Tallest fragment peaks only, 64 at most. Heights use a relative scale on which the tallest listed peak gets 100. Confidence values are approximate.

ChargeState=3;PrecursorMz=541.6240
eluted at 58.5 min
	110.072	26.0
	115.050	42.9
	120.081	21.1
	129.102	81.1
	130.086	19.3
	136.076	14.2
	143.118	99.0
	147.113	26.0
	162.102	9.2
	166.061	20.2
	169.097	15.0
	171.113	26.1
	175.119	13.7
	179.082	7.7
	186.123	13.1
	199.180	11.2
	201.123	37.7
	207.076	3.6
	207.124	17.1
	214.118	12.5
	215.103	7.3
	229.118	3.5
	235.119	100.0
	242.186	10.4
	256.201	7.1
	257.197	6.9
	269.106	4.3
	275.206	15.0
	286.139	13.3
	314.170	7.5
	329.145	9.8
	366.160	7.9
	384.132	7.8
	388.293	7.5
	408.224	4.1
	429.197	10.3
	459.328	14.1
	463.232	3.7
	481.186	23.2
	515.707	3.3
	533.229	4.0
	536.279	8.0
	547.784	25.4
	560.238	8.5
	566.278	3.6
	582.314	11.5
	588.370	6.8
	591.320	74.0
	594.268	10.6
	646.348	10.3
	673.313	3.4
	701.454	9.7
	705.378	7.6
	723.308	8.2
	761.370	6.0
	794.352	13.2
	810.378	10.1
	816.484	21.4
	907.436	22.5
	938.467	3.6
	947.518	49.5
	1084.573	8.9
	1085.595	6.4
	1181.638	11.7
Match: [Carbamyl]-AVDIPHMDIEALKK, probability 80%
Observed mass: 1621.850 Da
Assigned peaks:
m/z 147.113: y1
m/z 275.206: y2
m/z 388.293: y3
m/z 459.328: y4
m/z 588.370: y5
m/z 701.454: y6
m/z 816.484: y7
m/z 947.518: y8
m/z 1084.573: y9
m/z 1181.638: y10
m/z 591.320: y10²⁺
m/z 705.378: y12²⁺
m/z 115.050: b1
m/z 214.118: b2
m/z 329.145: b3
m/z 129.102: y1-H2O
m/z 130.086: y1-NH3
m/z 257.197: y2-H2O
m/z 582.314: y10-H2O²⁺
m/z 186.123: a2
m/z 314.170: internal-IEA
m/z 366.160: internal-PHM
m/z 384.132: internal-HMD
m/z 429.197: internal-DIEA
m/z 463.232: internal-DIPH
m/z 481.186: internal-PHMD
m/z 594.268: internal-PHMDI
m/z 723.308: internal-PHMDIE
m/z 110.072: imm. H

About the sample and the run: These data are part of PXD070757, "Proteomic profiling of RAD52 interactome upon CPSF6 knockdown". Species sampled: Homo sapiens. Conditions of this sample: strain: HEK293T; material: cells; genotype: control shRNA; treatment: RAD52-FLAG bait; extract: anti-FLAG immunoprecipitation. Proteins were digested with trypsin. Mass spectrometer Q Exactive, fragmentation HCD.